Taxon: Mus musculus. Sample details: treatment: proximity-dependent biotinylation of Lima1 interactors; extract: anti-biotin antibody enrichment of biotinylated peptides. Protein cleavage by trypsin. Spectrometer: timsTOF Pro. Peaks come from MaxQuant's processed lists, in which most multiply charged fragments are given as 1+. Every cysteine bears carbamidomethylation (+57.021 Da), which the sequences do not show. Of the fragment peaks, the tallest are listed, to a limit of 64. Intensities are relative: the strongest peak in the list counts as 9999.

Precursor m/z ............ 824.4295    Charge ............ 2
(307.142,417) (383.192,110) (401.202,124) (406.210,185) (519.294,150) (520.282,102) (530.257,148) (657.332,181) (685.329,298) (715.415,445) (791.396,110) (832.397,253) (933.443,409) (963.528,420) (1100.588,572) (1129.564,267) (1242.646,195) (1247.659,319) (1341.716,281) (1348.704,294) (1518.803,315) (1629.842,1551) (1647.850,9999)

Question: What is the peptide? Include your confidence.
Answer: EGITFHFTPVLVCK
Confidence in the match: confident

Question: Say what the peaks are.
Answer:
y2: 307.142
b4-H2O: 383.192
b4: 401.202
y3: 406.210
y4: 519.294
b5-H2O: 530.257
a6: 657.332
b6: 685.329
y6: 715.415
b7: 832.397
b8: 933.443
y8: 963.528
y9: 1100.588
b10: 1129.564
b11: 1242.646
y10: 1247.659
b12: 1341.716
y11: 1348.704
y13: 1518.803
precursor: 1647.850

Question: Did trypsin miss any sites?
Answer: Count: 0.

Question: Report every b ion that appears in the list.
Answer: b4, b6, b7, b8, b10, b11 and b12.

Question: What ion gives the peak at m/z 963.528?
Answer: m/z: 963.528 | Ion: y8 | Description: the last 8 residues (FTPVLVCK), charge 1+

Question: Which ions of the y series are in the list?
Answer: y2, y3, y4, y6, y8, y9, y10, y11 and y13.